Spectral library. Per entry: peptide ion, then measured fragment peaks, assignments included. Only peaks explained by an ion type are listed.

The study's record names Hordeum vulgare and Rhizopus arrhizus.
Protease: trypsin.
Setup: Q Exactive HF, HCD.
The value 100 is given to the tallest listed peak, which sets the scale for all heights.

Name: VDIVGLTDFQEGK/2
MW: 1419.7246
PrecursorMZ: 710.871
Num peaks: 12
120.081 20 imm(F)
187.108 18 a2
204.135 15 y2
215.104 52 b2
300.191 18 a3
328.186 79 b3
444.208 14 y4-17
608.302 41 y5
723.326 15 y6
824.377 43 y7
994.476 100 y9
1093.549 39 y10
Match probability: 0.99